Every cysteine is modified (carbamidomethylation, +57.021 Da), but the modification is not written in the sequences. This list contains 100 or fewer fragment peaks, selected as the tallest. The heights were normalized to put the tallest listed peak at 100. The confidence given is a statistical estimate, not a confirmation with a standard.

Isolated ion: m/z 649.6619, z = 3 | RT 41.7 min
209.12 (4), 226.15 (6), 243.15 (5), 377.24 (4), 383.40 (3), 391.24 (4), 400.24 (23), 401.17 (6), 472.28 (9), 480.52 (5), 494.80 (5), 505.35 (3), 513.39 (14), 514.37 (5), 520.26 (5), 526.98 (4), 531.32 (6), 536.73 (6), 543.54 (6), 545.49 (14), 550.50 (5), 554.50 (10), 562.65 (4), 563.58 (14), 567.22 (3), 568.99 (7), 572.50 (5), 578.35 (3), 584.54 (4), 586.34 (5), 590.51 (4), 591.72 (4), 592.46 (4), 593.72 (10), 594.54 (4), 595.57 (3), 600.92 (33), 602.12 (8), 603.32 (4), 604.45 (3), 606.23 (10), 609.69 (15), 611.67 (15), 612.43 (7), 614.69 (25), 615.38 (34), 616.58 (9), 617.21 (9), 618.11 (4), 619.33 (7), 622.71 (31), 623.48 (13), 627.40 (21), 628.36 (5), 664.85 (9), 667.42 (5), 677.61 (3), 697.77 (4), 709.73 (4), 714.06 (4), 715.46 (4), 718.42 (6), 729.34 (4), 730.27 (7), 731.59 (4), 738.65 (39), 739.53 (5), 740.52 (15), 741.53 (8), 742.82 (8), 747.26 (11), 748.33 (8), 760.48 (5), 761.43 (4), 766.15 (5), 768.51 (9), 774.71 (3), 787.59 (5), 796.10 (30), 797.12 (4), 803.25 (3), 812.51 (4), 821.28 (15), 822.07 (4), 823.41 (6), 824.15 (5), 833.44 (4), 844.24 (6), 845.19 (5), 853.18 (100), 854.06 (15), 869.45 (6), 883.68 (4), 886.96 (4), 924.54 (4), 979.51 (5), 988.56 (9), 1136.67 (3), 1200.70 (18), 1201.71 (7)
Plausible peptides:
* NKNDFKPDTM(+15.99)INLPQR [0.99]
Chemical formula: C83H135N25O27S
Theoretical neutral mass: 1945.9680 Da
Error: -2.1 ppm
Intensity explained: 43%
Cleavages seen: 12 of 15
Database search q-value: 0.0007
Residues whose order the peaks leave open: P7-D8, T9-M10, P14-Q15
Ion assignments: y3+ (400.24); y4+ (513.39); y5+ (627.40); y6+ (740.52); y8+ (988.56); y8++ (494.80); y10+ (1200.70); y10++ (600.92); y11++ (664.85); y12++ (738.65); y13++ (796.10); y14++ (853.18); y15+++ (611.67); b2+ (243.15); b4+ (472.28); b5+ (619.33); b15++ (886.96); b2-NH3+ (226.15); y3+ isotope (401.17); y4+ isotope (514.37); y5+ isotope (628.36); y6+ isotope (741.53); y10+ isotope (1201.71)

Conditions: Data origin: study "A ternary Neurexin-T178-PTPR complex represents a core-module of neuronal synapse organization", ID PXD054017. Species in the dataset: Mus musculus and Rattus norvegicus. Recorded for this sample: material: brain membrane fraction; treatment: affinity purification with anti-NRX1A; method: Orbitrap Elite, CID top10. Proteins were cut into peptides with trypsin. Fragmentation was done with CID. MS2 resolution: low (0.5 m/z tolerance).